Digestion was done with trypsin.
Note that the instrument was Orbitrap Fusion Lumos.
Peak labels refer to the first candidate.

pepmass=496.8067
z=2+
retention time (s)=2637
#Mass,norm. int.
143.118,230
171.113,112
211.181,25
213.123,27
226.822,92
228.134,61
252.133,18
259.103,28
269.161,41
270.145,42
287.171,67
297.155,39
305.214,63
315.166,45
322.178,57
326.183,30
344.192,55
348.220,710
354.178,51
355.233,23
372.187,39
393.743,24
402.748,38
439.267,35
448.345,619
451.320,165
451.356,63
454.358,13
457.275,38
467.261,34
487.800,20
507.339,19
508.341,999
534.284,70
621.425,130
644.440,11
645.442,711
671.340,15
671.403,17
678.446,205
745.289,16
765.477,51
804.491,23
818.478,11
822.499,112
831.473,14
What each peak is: 508.341 is y2, 143.118 is a2, 678.446 is y4, 451.320 is y1, 621.425 is y3, 171.113 is b2, 822.499 is y6, 287.171 is a4, 305.214 is whole tag, 228.134 is b3, 344.192 is a5, 354.178 is b5-H2O, 765.477 is y5, 315.166 is b4, 372.187 is b5, 297.155 is b4-H2O, 402.748 is y6-H2O++, 467.261 is b6-H2O, 804.491 is y6-H2O, 487.800 is p-H2O++
Hits: {"GIGSGLGK[TMTpro]": "99%"}
Elemental formula: C37[13C]7H78N10[15N]2O13 | Theoretical neutral mass: 991.5987 Da | Mass error: +0.2 ppm | Backbone bonds with an ion: 6 of 7 | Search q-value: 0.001 | Neutral mass: 991.599 Da